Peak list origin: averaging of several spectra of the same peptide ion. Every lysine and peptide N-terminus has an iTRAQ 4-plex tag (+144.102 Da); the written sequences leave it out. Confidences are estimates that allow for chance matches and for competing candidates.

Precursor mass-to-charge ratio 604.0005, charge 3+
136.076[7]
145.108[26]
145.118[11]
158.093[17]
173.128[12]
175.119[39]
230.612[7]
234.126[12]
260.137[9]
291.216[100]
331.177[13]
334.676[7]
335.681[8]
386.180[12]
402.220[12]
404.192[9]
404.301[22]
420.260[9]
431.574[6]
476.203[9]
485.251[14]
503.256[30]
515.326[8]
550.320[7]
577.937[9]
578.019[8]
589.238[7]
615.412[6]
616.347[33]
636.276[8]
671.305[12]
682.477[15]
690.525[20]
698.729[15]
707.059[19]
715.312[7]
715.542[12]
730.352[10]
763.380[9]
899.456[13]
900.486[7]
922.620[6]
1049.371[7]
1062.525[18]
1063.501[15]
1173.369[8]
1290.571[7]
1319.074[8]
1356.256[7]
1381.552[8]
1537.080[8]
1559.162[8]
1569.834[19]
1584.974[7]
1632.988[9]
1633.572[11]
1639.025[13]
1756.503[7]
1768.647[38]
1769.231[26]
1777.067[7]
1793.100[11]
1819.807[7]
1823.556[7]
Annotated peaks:
* 291.216 = y1 +K
* 404.301 = y2 +L
* 260.137 = b1 +D
* 404.192 = b3 +GS
* 503.256 = b4 +V
* 616.347 = b5 +L
* 763.380 = b6 +M(ox)
* 386.180 = b3-H2O
* 485.251 = b4-H2O
* 145.108 = whole tag
Top hit: DGSVLM(ox)SISLDQLK
Confidence: very strong
Mods: oxidation on M6
Elemental formula: C72[13C]6H136N18[15N]2O26S
Calculated mass: 1808.9797 Da
Backbone bonds with an ion: 7 of 13
Order taken from the database: G2-S3, S7-Q12

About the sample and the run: The sample derives from Arabidopsis thaliana. Fragment ions were generated by HCD.